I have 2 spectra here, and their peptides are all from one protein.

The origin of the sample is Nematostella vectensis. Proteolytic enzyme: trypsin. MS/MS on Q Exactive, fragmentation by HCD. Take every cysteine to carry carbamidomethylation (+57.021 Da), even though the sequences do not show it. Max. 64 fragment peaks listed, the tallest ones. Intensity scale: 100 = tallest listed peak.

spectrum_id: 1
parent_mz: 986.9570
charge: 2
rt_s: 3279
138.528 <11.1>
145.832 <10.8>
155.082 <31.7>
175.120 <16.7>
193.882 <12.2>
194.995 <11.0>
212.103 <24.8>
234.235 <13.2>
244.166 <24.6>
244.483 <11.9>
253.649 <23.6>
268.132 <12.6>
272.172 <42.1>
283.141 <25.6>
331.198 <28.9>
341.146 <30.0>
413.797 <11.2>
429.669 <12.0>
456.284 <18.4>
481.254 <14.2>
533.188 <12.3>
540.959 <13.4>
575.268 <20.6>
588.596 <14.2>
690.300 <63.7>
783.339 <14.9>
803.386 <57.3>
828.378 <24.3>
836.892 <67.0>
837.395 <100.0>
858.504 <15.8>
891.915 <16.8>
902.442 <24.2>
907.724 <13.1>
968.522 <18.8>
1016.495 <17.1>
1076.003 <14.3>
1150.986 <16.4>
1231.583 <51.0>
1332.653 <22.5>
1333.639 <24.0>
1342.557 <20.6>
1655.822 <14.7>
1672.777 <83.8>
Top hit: ATQPNETSQNVIDEDSPK 99%
Peak identities: 155.082 b2-18 | 212.103 int PN | 244.166 y2 | 283.141 b3-18 | 331.198 y3 | 341.146 int PNE | 575.268 y5 | 690.300 y6 | 803.386 y7 | 828.378 y15-17^2+ | 836.892 y15^2+ | 837.395 y15^2+ M+1 | 891.915 y16-18^2+ | 902.442 y8 | 1016.495 y9 | 1231.583 y11 | 1332.653 y12 | 1672.777 y15

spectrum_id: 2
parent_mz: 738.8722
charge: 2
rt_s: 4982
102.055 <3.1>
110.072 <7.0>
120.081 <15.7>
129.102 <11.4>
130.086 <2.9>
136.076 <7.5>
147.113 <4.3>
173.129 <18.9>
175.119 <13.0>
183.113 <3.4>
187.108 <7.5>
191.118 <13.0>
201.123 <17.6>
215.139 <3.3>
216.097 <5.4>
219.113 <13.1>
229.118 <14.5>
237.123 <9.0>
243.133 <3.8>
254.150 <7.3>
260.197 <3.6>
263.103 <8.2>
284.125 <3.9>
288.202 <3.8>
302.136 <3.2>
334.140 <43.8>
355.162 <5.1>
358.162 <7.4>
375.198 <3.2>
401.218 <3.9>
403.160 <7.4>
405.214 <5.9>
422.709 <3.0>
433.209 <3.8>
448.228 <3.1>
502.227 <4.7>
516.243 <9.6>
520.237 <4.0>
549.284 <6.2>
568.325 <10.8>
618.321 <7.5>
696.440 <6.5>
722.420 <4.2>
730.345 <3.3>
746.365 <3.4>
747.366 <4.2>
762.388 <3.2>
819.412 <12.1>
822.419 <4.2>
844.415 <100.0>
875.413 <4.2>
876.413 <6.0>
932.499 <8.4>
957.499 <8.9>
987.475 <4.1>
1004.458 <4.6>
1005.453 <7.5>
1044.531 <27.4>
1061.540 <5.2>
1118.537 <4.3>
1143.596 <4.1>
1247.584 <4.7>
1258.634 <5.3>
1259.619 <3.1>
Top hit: AFDVSIPEQSVER 99%
Peak identities: 102.055 imm E | 120.081 imm F | 173.129 int SI-28 | 175.119 y1 | 183.113 int SI-18 | 187.108 int VS | 191.118 a2 | 201.123 int SI | 216.097 int QS | 219.113 b2 | 229.118 int VE | 263.103 int FD | 284.125 int DVS-18 | 302.136 int DVS | 334.140 b3 | 355.162 int PEQ | 405.214 a4 | 422.709 y7^2+ | 433.209 b4 | 502.227 b5-18 | 520.237 b5 | 618.321 y5 | 730.345 p-17^2+ | 747.366 y6 | 844.415 y7 | 957.499 y8 | 987.475 b9 | 1044.531 y9 | 1143.596 y10 | 1258.634 y11

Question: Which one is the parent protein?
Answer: Uncharacterized protein (NEMVEDRAFT_v1g211304, A7SF37).